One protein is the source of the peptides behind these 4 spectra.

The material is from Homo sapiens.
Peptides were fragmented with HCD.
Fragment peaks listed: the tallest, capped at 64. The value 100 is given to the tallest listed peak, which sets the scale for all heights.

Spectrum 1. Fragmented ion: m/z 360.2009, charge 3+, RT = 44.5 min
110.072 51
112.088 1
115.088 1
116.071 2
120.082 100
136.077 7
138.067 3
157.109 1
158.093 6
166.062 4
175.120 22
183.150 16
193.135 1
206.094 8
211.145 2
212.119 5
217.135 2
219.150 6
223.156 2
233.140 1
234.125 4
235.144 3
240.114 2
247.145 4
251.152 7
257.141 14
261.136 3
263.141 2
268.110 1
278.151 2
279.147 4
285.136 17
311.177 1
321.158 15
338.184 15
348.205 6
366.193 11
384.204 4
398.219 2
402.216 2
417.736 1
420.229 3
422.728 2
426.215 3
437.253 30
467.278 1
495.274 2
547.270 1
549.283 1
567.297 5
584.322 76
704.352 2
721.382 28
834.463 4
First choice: FPIHFVYR (prob. 0.99)
Fragment ions: 110.072 [imm(H)], 112.088 [imm(R-NH3)], 120.082 [imm(F)], 136.077 [imm(Y)], 157.109 [y1-H2O], 158.093 [y1-NH3], 175.120 [y1], 183.150 [int(PI-CO)], 211.145 [int(PI)], 217.135 [a2], 219.150 [int(FV-CO)], 223.156 [int(IH-CO)], 235.144 [int(VY-CO)], 247.145 [int(FV)], 251.152 [int(IH)], 257.141 [int(HF-CO)], 263.141 [int(VY)], 285.136 [int(HF)], 311.177 [y7 3+], 321.158 [y2-NH3], 338.184 [y2], 348.205 [int(PIH)], 384.204 [int(HFV)], 398.219 [int(IHF)], 417.736 [y6 2+], 420.229 [y3-NH3], 437.253 [y3], 467.278 [a4], 495.274 [b4], 547.270 [int(HFVY)], 567.297 [y4-NH3], 584.322 [y4], 704.352 [y5-NH3], 721.382 [y5], 834.463 [y6]

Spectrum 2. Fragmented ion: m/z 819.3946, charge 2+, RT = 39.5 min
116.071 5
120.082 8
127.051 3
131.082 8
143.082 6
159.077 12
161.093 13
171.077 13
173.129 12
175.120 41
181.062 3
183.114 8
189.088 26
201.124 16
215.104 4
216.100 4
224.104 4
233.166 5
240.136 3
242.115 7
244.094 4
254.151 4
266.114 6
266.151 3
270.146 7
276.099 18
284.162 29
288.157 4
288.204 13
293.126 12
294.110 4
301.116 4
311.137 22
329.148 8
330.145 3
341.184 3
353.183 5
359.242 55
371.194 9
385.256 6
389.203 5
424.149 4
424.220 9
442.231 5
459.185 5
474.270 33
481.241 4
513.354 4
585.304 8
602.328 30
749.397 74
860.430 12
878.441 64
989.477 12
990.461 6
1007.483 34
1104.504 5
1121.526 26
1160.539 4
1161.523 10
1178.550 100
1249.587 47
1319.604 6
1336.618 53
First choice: TSISAGNEEFQDAIR (prob. 0.99)
Fragment ions: 120.082 [imm(F)], 131.082 [int(SA-CO)], 159.077 [int(SA)], 161.093 [a2], 171.077 [b2-H2O], 173.129 [int(SI-CO)], 175.120 [y1], 183.114 [int(SI-H2O)], 189.088 [b2], 201.124 [int(SI)], 216.100 [int(SAG)], 244.094 [int(NE)], 270.146 [int(SIS-H2O)], 284.162 [b3-H2O], 288.157 [int(SIS)], 288.204 [y2], 301.116 [int(GNE)], 330.145 [int(SAGN)], 359.242 [y3], 371.194 [b4-H2O], 389.203 [b4], 442.231 [b5-H2O], 474.270 [y4], 585.304 [y5-NH3], 602.328 [y5], 749.397 [y6], 860.430 [y7-H2O], 878.441 [y7], 989.477 [y8-H2O], 990.461 [y8-NH3], 1007.483 [y8], 1104.504 [y9-NH3], 1121.526 [y9], 1160.539 [y10-H2O], 1161.523 [y10-NH3], 1178.550 [y10], 1249.587 [y11], 1336.618 [y12]

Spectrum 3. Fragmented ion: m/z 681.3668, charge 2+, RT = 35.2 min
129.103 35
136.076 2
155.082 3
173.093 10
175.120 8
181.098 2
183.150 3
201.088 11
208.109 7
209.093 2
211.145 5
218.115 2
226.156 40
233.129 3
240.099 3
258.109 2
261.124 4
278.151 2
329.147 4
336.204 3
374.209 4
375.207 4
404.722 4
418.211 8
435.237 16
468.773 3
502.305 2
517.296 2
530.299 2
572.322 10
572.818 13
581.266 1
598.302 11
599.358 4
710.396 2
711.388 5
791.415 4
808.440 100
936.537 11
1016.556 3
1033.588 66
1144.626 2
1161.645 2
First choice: AEQPKPLYPYR (prob. 0.99)
Fragment ions: 136.076 [imm(Y)], 173.093 [a2], 175.120 [y1], 183.150 [int(PL-CO)], 201.088 [b2], 211.145 [int(PL)], 226.156 [int(PK)], 233.129 [int(YP-CO)], 240.099 [int(EQ-H2O)], 258.109 [int(EQ)], 261.124 [int(YP)], 329.147 [b3], 374.209 [b7-NH3 2+], 404.722 [y6 2+], 418.211 [y3-NH3], 435.237 [y3], 468.773 [y7 2+], 502.305 [int(KPLY)], 517.296 [y8 2+], 572.818 [y9-NH3 2+], 598.302 [y4], 599.358 [int(PKPLY)], 711.388 [y5], 791.415 [y6-NH3], 808.440 [y6], 936.537 [y7], 1016.556 [y8-NH3], 1033.588 [y8], 1144.626 [y9-NH3], 1161.645 [y9]

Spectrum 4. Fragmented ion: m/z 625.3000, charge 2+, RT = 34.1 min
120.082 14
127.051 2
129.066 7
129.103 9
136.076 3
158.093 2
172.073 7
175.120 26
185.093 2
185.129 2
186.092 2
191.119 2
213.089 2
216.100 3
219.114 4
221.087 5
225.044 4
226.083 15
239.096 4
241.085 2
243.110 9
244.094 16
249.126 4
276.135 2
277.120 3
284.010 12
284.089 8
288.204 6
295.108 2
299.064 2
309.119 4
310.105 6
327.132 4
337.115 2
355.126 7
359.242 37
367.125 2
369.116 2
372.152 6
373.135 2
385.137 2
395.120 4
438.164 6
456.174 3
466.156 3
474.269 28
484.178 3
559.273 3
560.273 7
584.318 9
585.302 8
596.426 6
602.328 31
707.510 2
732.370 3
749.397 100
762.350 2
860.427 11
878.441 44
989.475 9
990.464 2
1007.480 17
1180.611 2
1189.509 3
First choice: AGNEEFQDAIR (prob. 0.90)
Fragment ions: 120.082 [imm(F)], 129.066 [b2], 158.093 [y1-NH3], 172.073 [int(GN)], 175.120 [y1], 185.129 [int(AI)], 216.100 [int(NE-CO)], 226.083 [b3-NH3], 243.110 [b3], 244.094 [int(NE)], 249.126 [int(EF-CO)], 276.135 [int(FQ)], 277.120 [int(EF)], 288.204 [y2], 355.126 [b4-NH3], 359.242 [y3], 372.152 [b4], 373.135 [int(NEE)], 474.269 [y4], 584.318 [y5-H2O], 585.302 [y5-NH3], 602.328 [y5], 732.370 [y6-NH3], 749.397 [y6], 860.427 [y7-H2O], 878.441 [y7], 989.475 [y8-H2O], 990.464 [y8-NH3], 1007.480 [y8]

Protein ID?
Centrosomal protein of 76 kDa (CEP76, Q8TAP6).

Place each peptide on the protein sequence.
AEQPKPLYPYR (444-454), TSISAGNEEFQDAIR (570-584), AGNEEFQDAIR (574-584), FPIHFVYR (596-603).

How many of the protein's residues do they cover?
34 of its 659 residues (5%).